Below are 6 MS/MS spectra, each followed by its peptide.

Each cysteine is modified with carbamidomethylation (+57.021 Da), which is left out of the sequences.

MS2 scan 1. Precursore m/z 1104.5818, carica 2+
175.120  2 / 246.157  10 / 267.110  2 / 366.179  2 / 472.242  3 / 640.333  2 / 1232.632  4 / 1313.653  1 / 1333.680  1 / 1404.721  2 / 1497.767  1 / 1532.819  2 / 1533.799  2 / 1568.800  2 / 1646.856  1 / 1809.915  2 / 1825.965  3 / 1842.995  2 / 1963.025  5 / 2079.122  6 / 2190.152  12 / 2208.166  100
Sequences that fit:
* EHVPGRPLPEIAFAYLGDAR (90%)
Peak labels:
175.120  2 "y1" / 246.157  10 "y2" / 267.110  2 "b2" / 366.179  2 "b3" / 472.242  3 "?" / 640.333  2 "?" / 1232.632  4 "?" / 1313.653  1 "?" / 1333.680  1 "?" / 1404.721  2 "?" / 1497.767  1 "?" / 1532.819  2 "y14" / 1533.799  2 "?" / 1568.800  2 "?" / 1646.856  1 "?" / 1809.915  2 "?" / 1825.965  3 "y17-17" / 1842.995  2 "y17" / 1963.025  5 "b18" / 2079.122  6 "y19" / 2190.152  12 "?" / 2208.166  100 "prec"

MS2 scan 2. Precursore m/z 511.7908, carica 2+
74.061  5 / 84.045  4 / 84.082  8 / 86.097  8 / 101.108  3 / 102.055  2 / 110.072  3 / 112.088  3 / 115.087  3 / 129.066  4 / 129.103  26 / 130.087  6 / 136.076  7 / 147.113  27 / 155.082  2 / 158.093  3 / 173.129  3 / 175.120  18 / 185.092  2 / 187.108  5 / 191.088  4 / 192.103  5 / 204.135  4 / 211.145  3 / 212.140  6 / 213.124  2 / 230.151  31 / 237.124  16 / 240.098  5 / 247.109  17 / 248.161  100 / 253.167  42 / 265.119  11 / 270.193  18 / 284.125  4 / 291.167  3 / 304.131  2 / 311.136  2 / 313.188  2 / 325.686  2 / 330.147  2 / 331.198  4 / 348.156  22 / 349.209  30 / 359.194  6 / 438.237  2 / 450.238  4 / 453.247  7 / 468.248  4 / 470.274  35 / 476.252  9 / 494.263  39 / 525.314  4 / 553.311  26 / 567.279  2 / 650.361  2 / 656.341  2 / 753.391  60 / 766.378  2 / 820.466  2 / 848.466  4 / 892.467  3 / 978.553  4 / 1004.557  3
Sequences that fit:
* LRPGEPPTR (99%)
Peak labels:
74.061  5 "Imm-T" / 84.045  4 "Imm-E-18" / 84.082  8 "?" / 86.097  8 "Imm-L/I" / 101.108  3 "?" / 102.055  2 "Imm-E" / 110.072  3 "?" / 112.088  3 "Imm-R-17" / 115.087  3 "?" / 129.066  4 "?" / 129.103  26 "?" / 130.087  6 "?" / 136.076  7 "?" / 147.113  27 "?" / 155.082  2 "?" / 158.093  3 "y1-17" / 173.129  3 "?" / 175.120  18 "y1" / 185.092  2 "?" / 187.108  5 "?" / 191.088  4 "?" / 192.103  5 "?" / 204.135  4 "?" / 211.145  3 "?" / 212.140  6 "?" / 213.124  2 "?" / 230.151  31 "?" / 237.124  16 "?" / 240.098  5 "?" / 247.109  17 "?" / 248.161  100 "?" / 253.167  42 "b2-17" / 265.119  11 "?" / 270.193  18 "b2" / 284.125  4 "internal PGE" / 291.167  3 "?" / 304.131  2 "?" / 311.136  2 "?" / 313.188  2 "?" / 325.686  2 "b6^2" / 330.147  2 "?" / 331.198  4 "?" / 348.156  22 "?" / 349.209  30 "?" / 359.194  6 "?" / 438.237  2 "?" / 450.238  4 "?" / 453.247  7 "y4-17" / 468.248  4 "?" / 470.274  35 "y4" / 476.252  9 "?" / 494.263  39 "?" / 525.314  4 "a5" / 553.311  26 "b5" / 567.279  2 "?" / 650.361  2 "b6" / 656.341  2 "y6" / 753.391  60 "y7" / 766.378  2 "?" / 820.466  2 "a8" / 848.466  4 "b8" / 892.467  3 "y8-17" / 978.553  4 "?" / 1004.557  3 "?"

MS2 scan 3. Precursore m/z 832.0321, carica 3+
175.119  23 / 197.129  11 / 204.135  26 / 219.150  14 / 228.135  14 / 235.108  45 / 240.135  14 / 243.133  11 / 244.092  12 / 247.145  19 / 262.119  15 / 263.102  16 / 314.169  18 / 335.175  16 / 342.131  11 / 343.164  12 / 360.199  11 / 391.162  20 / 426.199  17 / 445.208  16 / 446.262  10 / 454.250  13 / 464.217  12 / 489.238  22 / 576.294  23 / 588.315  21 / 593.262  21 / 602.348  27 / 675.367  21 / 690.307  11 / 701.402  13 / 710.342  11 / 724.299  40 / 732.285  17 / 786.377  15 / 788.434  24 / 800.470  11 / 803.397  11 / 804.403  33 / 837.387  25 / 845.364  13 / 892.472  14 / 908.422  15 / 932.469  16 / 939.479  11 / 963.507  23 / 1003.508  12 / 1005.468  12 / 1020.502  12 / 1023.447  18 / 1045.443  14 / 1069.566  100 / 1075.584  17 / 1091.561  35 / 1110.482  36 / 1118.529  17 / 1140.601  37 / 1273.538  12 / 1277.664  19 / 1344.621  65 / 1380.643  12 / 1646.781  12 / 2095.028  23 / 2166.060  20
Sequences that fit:
* FNEVAELMATDYSDALMEEMGK (99%)
Peak labels:
175.119  23 "?" / 197.129  11 "?" / 204.135  26 "y2" / 219.150  14 "?" / 228.135  14 "?" / 235.108  45 "?" / 240.135  14 "?" / 243.133  11 "?" / 244.092  12 "?" / 247.145  19 "?" / 262.119  15 "b2" / 263.102  16 "?" / 314.169  18 "internal AEL" / 335.175  16 "y3" / 342.131  11 "?" / 343.164  12 "internal NEV" / 360.199  11 "?" / 391.162  20 "b3" / 426.199  17 "?" / 445.208  16 "?" / 446.262  10 "?" / 454.250  13 "?" / 464.217  12 "y4" / 489.238  22 "?" / 576.294  23 "?" / 588.315  21 "?" / 593.262  21 "y5" / 602.348  27 "?" / 675.367  21 "?" / 690.307  11 "b6" / 701.402  13 "?" / 710.342  11 "?" / 724.299  40 "y6" / 732.285  17 "?" / 786.377  15 "?" / 788.434  24 "?" / 800.470  11 "?" / 803.397  11 "b7" / 804.403  33 "?" / 837.387  25 "y7" / 845.364  13 "?" / 892.472  14 "?" / 908.422  15 "y8" / 932.469  16 "?" / 939.479  11 "?" / 963.507  23 "?" / 1003.508  12 "?" / 1005.468  12 "b9" / 1020.502  12 "?" / 1023.447  18 "y9" / 1045.443  14 "?" / 1069.566  100 "?" / 1075.584  17 "?" / 1091.561  35 "?" / 1110.482  36 "y10" / 1118.529  17 "?" / 1140.601  37 "?" / 1273.538  12 "y11" / 1277.664  19 "?" / 1344.621  65 "?" / 1380.643  12 "?" / 1646.781  12 "?" / 2095.028  23 "?" / 2166.060  20 "?"

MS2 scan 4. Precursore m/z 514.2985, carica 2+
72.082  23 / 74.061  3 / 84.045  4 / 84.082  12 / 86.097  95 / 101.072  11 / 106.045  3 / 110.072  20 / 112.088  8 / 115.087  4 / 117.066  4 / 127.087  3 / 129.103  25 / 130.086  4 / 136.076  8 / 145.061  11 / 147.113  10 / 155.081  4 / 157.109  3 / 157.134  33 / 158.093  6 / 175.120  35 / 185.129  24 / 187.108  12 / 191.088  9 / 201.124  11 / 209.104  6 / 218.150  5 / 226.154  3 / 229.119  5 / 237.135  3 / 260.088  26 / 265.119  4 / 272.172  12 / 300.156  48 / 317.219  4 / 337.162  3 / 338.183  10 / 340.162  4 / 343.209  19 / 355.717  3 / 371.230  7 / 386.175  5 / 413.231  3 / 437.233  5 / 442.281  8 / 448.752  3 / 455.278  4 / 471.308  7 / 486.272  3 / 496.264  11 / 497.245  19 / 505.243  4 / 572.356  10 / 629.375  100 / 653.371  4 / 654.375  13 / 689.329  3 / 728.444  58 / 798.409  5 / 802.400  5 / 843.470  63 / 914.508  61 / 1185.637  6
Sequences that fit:
* IADVGTKPAR (99%)
Peak labels:
72.082  23 "Imm-V" / 74.061  3 "Imm-T" / 84.045  4 "?" / 84.082  12 "Imm-K-17" / 86.097  95 "Imm-L/I" / 101.072  11 "?" / 106.045  3 "?" / 110.072  20 "?" / 112.088  8 "Imm-R-17" / 115.087  4 "?" / 117.066  4 "?" / 127.087  3 "?" / 129.103  25 "?" / 130.086  4 "?" / 136.076  8 "?" / 145.061  11 "?" / 147.113  10 "?" / 155.081  4 "?" / 157.109  3 "y1-18" / 157.134  33 "a2" / 158.093  6 "y1-17" / 175.120  35 "y1" / 185.129  24 "b2" / 187.108  12 "?" / 191.088  9 "?" / 201.124  11 "?" / 209.104  6 "?" / 218.150  5 "?" / 226.154  3 "internal KP" / 229.119  5 "?" / 237.135  3 "?" / 260.088  26 "?" / 265.119  4 "?" / 272.172  12 "?" / 300.156  48 "b3" / 317.219  4 "?" / 337.162  3 "?" / 338.183  10 "?" / 340.162  4 "?" / 343.209  19 "y3" / 355.717  3 "y7-18^2" / 371.230  7 "?" / 386.175  5 "?" / 413.231  3 "y8-18^2" / 437.233  5 "?" / 442.281  8 "?" / 448.752  3 "y9-18^2" / 455.278  4 "?" / 471.308  7 "y4" / 486.272  3 "?" / 496.264  11 "?" / 497.245  19 "?" / 505.243  4 "?" / 572.356  10 "y5" / 629.375  100 "y6" / 653.371  4 "?" / 654.375  13 "?" / 689.329  3 "?" / 728.444  58 "y7" / 798.409  5 "?" / 802.400  5 "?" / 843.470  63 "y8" / 914.508  61 "y9" / 1185.637  6 "?"

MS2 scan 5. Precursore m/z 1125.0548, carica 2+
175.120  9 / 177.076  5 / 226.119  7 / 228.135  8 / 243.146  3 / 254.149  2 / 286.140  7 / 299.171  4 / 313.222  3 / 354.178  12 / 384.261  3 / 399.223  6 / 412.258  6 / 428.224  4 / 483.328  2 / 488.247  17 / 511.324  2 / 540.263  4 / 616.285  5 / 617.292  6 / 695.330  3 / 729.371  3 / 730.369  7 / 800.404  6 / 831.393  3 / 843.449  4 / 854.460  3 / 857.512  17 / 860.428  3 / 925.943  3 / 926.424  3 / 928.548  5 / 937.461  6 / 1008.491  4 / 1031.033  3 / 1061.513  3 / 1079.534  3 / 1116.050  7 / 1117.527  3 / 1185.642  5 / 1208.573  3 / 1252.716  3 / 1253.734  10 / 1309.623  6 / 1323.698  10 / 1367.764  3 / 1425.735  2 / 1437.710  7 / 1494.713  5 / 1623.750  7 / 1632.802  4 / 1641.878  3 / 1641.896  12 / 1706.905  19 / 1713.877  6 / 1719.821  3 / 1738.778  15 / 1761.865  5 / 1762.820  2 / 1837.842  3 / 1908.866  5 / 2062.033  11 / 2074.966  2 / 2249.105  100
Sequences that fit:
* GGLLAVDEGQTEAAHALGMSHGK (99%)
Peak labels:
175.120  9 "?" / 177.076  5 "?" / 226.119  7 "?" / 228.135  8 "b3" / 243.146  3 "?" / 254.149  2 "?" / 286.140  7 "internal AVD" / 299.171  4 "?" / 313.222  3 "?" / 354.178  12 "?" / 384.261  3 "a5" / 399.223  6 "internal LAVD" / 412.258  6 "b5" / 428.224  4 "y4" / 483.328  2 "a6" / 488.247  17 "?" / 511.324  2 "b6" / 540.263  4 "?" / 616.285  5 "y6" / 617.292  6 "?" / 695.330  3 "?" / 729.371  3 "y7" / 730.369  7 "?" / 800.404  6 "y8" / 831.393  3 "?" / 843.449  4 "?" / 854.460  3 "?" / 857.512  17 "?" / 860.428  3 "?" / 925.943  3 "?" / 926.424  3 "?" / 928.548  5 "?" / 937.461  6 "y9" / 1008.491  4 "y10" / 1031.033  3 "?" / 1061.513  3 "y11-18" / 1079.534  3 "y11" / 1116.050  7 "prec-18^2" / 1117.527  3 "?" / 1185.642  5 "?" / 1208.573  3 "y12" / 1252.716  3 "?" / 1253.734  10 "?" / 1309.623  6 "y13" / 1323.698  10 "?" / 1367.764  3 "?" / 1425.735  2 "?" / 1437.710  7 "y14" / 1494.713  5 "y15" / 1623.750  7 "y16" / 1632.802  4 "?" / 1641.878  3 "?" / 1641.896  12 "?" / 1706.905  19 "?" / 1713.877  6 "?" / 1719.821  3 "?" / 1738.778  15 "y17" / 1761.865  5 "?" / 1762.820  2 "?" / 1837.842  3 "y18" / 1908.866  5 "y19" / 2062.033  11 "?" / 2074.966  2 "?" / 2249.105  100 "?"

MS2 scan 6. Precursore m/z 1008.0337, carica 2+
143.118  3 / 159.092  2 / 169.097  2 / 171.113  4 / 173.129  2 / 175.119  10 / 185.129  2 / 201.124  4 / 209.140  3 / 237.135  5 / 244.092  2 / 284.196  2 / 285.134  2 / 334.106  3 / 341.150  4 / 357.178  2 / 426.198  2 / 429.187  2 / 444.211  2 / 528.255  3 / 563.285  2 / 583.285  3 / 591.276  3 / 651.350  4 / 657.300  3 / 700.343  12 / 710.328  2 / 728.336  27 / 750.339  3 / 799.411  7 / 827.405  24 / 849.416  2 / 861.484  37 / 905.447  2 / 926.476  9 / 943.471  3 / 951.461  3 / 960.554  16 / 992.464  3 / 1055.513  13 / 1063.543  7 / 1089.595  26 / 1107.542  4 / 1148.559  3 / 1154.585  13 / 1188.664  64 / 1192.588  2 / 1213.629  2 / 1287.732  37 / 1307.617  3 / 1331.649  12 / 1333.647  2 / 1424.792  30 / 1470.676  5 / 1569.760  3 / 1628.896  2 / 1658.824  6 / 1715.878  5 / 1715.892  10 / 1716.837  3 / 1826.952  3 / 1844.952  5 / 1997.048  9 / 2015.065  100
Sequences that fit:
* AVESGFHVVEVPITFVER (99%)
Peak labels:
143.118  3 "a2" / 159.092  2 "?" / 169.097  2 "?" / 171.113  4 "b2" / 173.129  2 "?" / 175.119  10 "y1" / 185.129  2 "?" / 201.124  4 "?" / 209.140  3 "internal HV-28" / 237.135  5 "internal HV" / 244.092  2 "?" / 284.196  2 "?" / 285.134  2 "internal FH" / 334.106  3 "?" / 341.150  4 "?" / 357.178  2 "?" / 426.198  2 "b5-18" / 429.187  2 "internal SGFH" / 444.211  2 "b5" / 528.255  3 "?" / 563.285  2 "a6" / 583.285  3 "?" / 591.276  3 "b6" / 651.350  4 "y5" / 657.300  3 "?" / 700.343  12 "a7" / 710.328  2 "b7-18" / 728.336  27 "b7" / 750.339  3 "?" / 799.411  7 "a8" / 827.405  24 "b8" / 849.416  2 "?" / 861.484  37 "y7" / 905.447  2 "?" / 926.476  9 "b9" / 943.471  3 "?" / 951.461  3 "?" / 960.554  16 "y8" / 992.464  3 "?" / 1055.513  13 "b10" / 1063.543  7 "?" / 1089.595  26 "y9" / 1107.542  4 "?" / 1148.559  3 "?" / 1154.585  13 "b11" / 1188.664  64 "y10" / 1192.588  2 "?" / 1213.629  2 "?" / 1287.732  37 "y11" / 1307.617  3 "?" / 1331.649  12 "?" / 1333.647  2 "?" / 1424.792  30 "y12" / 1470.676  5 "?" / 1569.760  3 "?" / 1628.896  2 "y14" / 1658.824  6 "?" / 1715.878  5 "?" / 1715.892  10 "?" / 1716.837  3 "?" / 1826.952  3 "y16-18" / 1844.952  5 "y16" / 1997.048  9 "?" / 2015.065  100 "prec"

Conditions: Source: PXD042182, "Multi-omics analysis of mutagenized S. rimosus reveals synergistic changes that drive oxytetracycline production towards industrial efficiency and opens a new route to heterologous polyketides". The analysed material came from Streptomyces rimosus subsp. rimosus. The proteins had been digested by trypsin. Spectra were acquired on Q Exactive HF. Charge deconvolution was applied to those fragments whose charge was readable.